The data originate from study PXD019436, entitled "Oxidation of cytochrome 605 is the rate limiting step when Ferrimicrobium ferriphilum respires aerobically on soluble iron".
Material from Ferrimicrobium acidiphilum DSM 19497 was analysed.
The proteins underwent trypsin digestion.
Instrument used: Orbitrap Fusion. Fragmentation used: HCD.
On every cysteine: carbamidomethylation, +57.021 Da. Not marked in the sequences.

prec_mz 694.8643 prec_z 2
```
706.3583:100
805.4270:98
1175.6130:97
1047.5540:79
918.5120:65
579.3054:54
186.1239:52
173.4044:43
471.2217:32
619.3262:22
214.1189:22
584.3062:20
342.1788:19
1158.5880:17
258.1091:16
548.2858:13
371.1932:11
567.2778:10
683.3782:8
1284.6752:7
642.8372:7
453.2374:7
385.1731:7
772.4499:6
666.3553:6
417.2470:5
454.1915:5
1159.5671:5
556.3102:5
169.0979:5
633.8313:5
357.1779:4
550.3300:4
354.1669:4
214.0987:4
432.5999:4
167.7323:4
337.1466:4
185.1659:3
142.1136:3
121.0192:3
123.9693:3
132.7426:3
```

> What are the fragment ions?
{"417.2470": "y3 +LER", "548.2858": "y4 +M", "619.3262": "y5 +A", "706.3583": "y6 +S", "805.4270": "y7 +V", "918.5120": "y8 +L", "1047.5540": "y9 +E", "1175.6130": "y10 +Q", "214.1189": "b2 +NV", "342.1788": "b3 +Q", "471.2217": "b4 +E", "584.3062": "b5 +L", "683.3782": "b6 +V", "1158.5880": "y10-NH3", "579.3054": "y10-H2O²⁺", "454.1915": "b4-NH3", "567.2778": "b5-NH3", "186.1239": "a2", "556.3102": "a5", "258.1091": "int QE", "357.1779": "int VQE", "371.1932": "int QEL"}

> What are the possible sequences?
NVQELVSAMLER - 0.99

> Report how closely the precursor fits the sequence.
Error in ppm: +0.8 (calculated m/z 694.8638).

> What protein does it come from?
chorismate mutase (aroH2, A0A0D8FRY2), residues 23 to 34.

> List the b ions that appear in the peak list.
b2, b3, b4, b5 and b6.